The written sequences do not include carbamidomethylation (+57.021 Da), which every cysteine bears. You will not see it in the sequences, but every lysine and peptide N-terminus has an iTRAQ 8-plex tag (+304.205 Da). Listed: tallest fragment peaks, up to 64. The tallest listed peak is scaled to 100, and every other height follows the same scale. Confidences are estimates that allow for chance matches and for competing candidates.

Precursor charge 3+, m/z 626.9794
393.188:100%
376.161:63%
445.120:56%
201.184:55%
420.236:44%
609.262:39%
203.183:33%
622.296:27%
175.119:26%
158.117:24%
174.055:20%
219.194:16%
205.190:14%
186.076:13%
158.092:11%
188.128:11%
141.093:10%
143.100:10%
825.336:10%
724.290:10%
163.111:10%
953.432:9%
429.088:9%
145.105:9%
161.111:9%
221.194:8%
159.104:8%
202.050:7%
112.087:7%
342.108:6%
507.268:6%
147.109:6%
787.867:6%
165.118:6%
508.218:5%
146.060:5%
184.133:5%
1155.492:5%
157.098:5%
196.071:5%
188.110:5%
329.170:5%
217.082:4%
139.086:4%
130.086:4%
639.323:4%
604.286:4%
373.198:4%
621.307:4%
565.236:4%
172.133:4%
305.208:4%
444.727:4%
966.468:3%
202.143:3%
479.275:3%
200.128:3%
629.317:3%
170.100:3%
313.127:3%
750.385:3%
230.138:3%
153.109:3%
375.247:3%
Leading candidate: DSDKTDTDW(diox)R - 0.90
Modifications: dioxidation on W9 | Theoretical neutral mass: 1877.9217 Da | Explained intensity: 46% | Backbone bonds with an ion: 9 of 9 | Precursor neutral mass: 1877.916 Da | Order taken from the database: none
Assigned peaks: 112.087 = Imm-R-NH3; 158.092 = y1-NH3+; 175.119 = y1+; 217.082 = internal TD; 305.208 = whole tag; 376.161 = y2-NH3+; 393.188 = y2+; 420.236 = b1+; 479.275 = a2+; 507.268 = b2+; 508.218 = y3+; 604.286 = b3-H2O+; 609.262 = y4+; 621.307 = p-NH3+++; 622.296 = b3+; 629.317 = y7++; 724.290 = y5+; 825.336 = y6+

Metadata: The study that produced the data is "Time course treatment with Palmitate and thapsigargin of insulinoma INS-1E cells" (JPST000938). Species of origin: Rattus rattus. The sample: material: INS-1E insulinoma cells; strain: INS-1E. Proteins were digested with trypsin. Note that the data were acquired on LTQ Orbitrap Velos with HCD fragmentation.